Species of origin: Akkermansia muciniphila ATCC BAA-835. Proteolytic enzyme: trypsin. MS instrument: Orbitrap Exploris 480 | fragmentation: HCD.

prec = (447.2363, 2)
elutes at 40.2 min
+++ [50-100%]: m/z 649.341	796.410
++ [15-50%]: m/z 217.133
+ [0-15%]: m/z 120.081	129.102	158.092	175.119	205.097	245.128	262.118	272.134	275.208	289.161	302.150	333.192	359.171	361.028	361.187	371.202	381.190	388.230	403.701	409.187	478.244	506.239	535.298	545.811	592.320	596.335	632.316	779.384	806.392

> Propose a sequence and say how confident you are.
PFGGFVGGR, 0.99

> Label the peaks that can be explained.
649.341 [y7] | 796.410 [y8] | 217.133 [a2] | 592.320 [y6] | 245.128 [b2] | 120.081 [Imm-F] | 388.230 [y4] | 535.298 [y5] | 289.161 [y3] | 262.118 [internal FGG] | 302.150 [b3] | 175.119 [y1] | 359.171 [b4] | 272.134 [y3-NH3] | 632.316 [y7-NH3] | 478.244 [a5] | 779.384 [y8-NH3] | 361.187 [internal GGFV] | 371.202 [y4-NH3] | 205.097 [internal FG] | 158.092 [y1-NH3] | 506.239 [b5] | 409.187 [internal FGGF]

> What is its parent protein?
Thioredoxin domain (Amuc_0147, B2ULU7), residues 120 to 128.

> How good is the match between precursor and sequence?
Calc. m/z 447.2350, error +2.8 ppm.

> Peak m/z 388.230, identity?
At m/z 388.230 the ion is y4, which denotes the last 4 residues (VGGR), charge 1+.

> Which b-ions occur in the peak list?
b2, b3, b4 and b5.